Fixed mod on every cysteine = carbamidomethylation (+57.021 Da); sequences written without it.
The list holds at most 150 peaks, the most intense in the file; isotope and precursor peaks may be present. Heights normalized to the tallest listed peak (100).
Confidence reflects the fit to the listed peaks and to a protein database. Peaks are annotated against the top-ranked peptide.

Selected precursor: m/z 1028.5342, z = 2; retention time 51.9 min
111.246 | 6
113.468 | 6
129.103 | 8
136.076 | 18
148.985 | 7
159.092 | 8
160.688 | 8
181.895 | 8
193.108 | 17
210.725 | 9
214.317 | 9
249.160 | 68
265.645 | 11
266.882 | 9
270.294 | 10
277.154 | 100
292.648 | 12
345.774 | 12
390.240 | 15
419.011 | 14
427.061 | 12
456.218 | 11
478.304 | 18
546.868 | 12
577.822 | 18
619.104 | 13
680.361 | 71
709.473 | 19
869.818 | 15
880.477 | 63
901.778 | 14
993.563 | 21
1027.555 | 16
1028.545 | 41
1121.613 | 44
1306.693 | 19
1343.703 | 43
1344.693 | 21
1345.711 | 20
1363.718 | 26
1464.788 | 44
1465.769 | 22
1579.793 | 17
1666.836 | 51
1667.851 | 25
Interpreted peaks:
478.304  y4
680.361  y6
880.477  y8
993.563  y9
1121.613  y10
1306.693  y12
1363.718  y13
1464.788  y14
1579.793  y15
1666.836  y16
277.154  b2
390.240  b3
129.103  y1-H2O
249.160  a2
136.076  immonium Y
1667.851  y16 M+1
Match: YLISDTGGQQLSISDAFIK
P(correct): 0.99
PTMs: none; Monoisotopic mass: 2055.0524 Da; Mass error: +0.7 ppm; Cleavages seen: 11 of 18; Measured neutral mass: 2055.054 Da; Order taken from the database: Y1-L2, G8-Q9, S12-I13, S14-D15, A16-K19

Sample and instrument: Sample from Homo sapiens. Spectra were acquired by HCD fragmentation.